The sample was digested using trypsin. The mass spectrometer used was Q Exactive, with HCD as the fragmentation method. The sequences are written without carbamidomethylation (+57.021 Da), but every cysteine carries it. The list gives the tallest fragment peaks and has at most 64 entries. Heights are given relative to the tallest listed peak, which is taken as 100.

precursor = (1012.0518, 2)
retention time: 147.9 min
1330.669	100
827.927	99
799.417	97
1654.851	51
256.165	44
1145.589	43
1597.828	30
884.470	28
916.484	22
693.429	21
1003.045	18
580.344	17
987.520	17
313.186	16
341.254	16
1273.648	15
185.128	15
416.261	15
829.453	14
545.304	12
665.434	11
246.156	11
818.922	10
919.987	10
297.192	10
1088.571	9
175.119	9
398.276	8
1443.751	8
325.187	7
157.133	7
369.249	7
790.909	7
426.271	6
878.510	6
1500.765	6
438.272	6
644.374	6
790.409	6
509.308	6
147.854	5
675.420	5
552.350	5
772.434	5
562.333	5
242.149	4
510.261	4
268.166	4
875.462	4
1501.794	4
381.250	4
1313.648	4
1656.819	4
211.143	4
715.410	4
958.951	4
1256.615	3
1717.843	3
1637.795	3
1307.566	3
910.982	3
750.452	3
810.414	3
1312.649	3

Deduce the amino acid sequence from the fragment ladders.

For precursor m/z 1012.0518 and charge 2+: neutral mass 2022.089 Da.

For the y series, read from the C-terminus and start from water plus a proton (19.018):
y1 175.119: +156.101 = R
y2 246.156: +71.037 = A
y4 416.261: +170.105 = a gap (could be A + V, or G + L/I, in either order)
y5 545.304: +129.043 = E
y6 644.374: +99.070 = V
y7 715.410: +71.036 = A
y8 772.434: +57.024 = G
y9 829.453: +57.019 = G
y10 916.484: +87.031 = S
y11 987.520: +71.036 = A
y12 1088.571: +101.051 = T
y13 1145.589: +57.018 = G
y14 1273.648: +128.059 = Q
y15 1330.669: +57.021 = G
y16 1443.751: +113.082 = L/I
y17 1500.765: +57.014 = G
y18 1597.828: +97.063 = P
y19 1654.851: +57.023 = G
From the end of the y ladder to the whole peptide (MH+): 368.25 = residues not identified by this step

Reading from the N-terminal end, the b series starts at a proton (1.007):
b2 185.128: +184.121 = a gap (could be A + L/I, in either order)
b3 256.165: +71.037 = A
b4 369.249: +113.084 = L/I
b5 426.271: +57.022 = G
b7 580.344: +154.073 = a gap (could be G + P, in either order)
b8 693.429: +113.085 = L/I
b9 750.452: +57.023 = G
b10 878.510: +128.058 = Q

Together the steps give (184.121 Da)ALGPGLGQGTASGGAVE(170.105 Da)AR, with each open stretch written as its mass. Read L as L or I.

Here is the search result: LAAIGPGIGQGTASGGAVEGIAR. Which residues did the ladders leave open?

LA weighs 184.121, for the gap of 184.121.
GI weighs 170.106, for the gap of 170.105.
Its calculated mass is 2022.086 Da, and the precursor gives 2022.089.

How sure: firm
Identified fragments: 157.13 is a_2 | 175.12 is y_1 | 185.13 is b_2 | 242.15 is internal-AIG | 246.16 is y_2 | 256.17 is b_3 | 268.17 is internal-IGP | 313.19 is internal-AAIG | 325.19 is internal-IGPG | 341.25 is a_4 | 369.25 is b_4 | 398.28 is a_5 | 416.26 is y_4 | 426.27 is b_5 | 545.30 is y_5 | 552.35 is a_7 | 562.33 is b_7-H2O | 580.34 is b_7 | 644.37 is y_6 | 665.43 is a_8 | 675.42 is b_8-H2O | 693.43 is b_8 | 715.41 is y_7 | 750.45 is b_9 | 772.43 is y_8 | 790.41 is y_18-H2O++ | 790.91 is y_18-NH3++ | 799.42 is y_18++ | 818.92 is y_19-H2O++ | 827.93 is y_19++ | 829.45 is y_9 | 875.46 is y_20-H2O++ | 878.51 is b_10 | 884.47 is y_20++ | 910.98 is y_21-H2O++ | 916.48 is y_10 | 919.99 is y_21++ | 987.52 is y_11 | 1003.05 is prec-H2O++ | 1088.57 is y_12 | 1145.59 is y_13 | 1256.62 is y_14-NH3 | 1273.65 is y_14 | 1312.65 is y_15-H2O | 1313.65 is y_15-NH3 | 1330.67 is y_15 | 1443.75 is y_16 | 1500.77 is y_17 | 1597.83 is y_18 | 1654.85 is y_19